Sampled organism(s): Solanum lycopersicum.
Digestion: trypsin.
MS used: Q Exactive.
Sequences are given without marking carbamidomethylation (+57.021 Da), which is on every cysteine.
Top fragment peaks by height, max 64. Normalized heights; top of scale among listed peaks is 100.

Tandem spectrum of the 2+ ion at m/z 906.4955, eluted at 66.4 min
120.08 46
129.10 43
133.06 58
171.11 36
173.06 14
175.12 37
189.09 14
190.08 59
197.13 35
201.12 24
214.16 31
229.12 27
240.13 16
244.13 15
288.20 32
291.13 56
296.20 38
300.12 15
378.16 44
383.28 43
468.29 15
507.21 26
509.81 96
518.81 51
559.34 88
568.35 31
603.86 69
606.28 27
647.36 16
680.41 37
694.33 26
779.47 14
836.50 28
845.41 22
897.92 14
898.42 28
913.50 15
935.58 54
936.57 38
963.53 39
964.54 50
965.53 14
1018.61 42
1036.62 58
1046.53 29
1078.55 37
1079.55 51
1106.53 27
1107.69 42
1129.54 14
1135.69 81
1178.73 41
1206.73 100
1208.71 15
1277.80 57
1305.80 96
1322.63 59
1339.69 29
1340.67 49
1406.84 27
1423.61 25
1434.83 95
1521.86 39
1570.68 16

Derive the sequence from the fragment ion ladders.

From precursor m/z 906.4955 and charge 2+, the neutral mass comes to 1810.976 Da.

y series, C-terminal end first, starting from the mass of water plus a proton (19.018):
y1 133.06: +114.04 = N
y2 190.08: +57.02 = G
y3 291.13: +101.05 = T
y4 378.16: +87.03 = S
y5 507.21: +129.05 = E
y6 606.28: +99.07 = V
Last y ion to MH+: 1205.70 = an open gap

b series read N-terminus first; origin at a proton (1.007):
b? 383.28: +382.27 = an open gap
b? 680.41: +297.13 = an open gap
b? 779.47: +99.06 = V
b? 836.50: +57.03 = G
b? 935.58: +99.08 = V
b? 1036.62: +101.04 = T
b? 1135.69: +99.07 = V
b? 1206.73: +71.04 = A
b? 1305.80: +99.07 = V
b? 1434.83: +129.03 = E
b? 1521.86: +87.03 = S
The last b ion falls 272.11 short of MH+ minus water, which corresponds to an open gap

Combined: [382.27 Da][297.13 Da]VGVTVAVESTGN. These steps give only the mass of each gap.

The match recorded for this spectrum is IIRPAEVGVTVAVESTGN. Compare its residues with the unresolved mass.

IIR accounts for the 382.27 gap (calc. 382.269).
PAE accounts for the 297.13 gap (calc. 297.132).
Its calculated mass is 1810.979 Da, and the precursor gives 1810.976.

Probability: 99%
Peak labels:
133.06: y1+
171.11: internal-VA
173.06: y2-NH3+
189.09: internal-ST
190.08: y2+
201.12: internal-VT
229.12: internal-EV
291.13: y3+
378.16: y4+
383.28: b3+
468.29: b9++
507.21: y5+
509.81: b10-H2O++
518.81: b10++
559.34: b11-H2O++
568.35: b11++
603.86: b12++
606.28: y6+
680.41: b6+
779.47: b7+
836.50: b8+
935.58: b9+
1018.61: b10-H2O+
1036.62: b10+
1107.69: a11+
1135.69: b11+
1178.73: a12+
1206.73: b12+
1277.80: a13+
1305.80: b13+
1406.84: a14+
1434.83: b14+
1521.86: b15+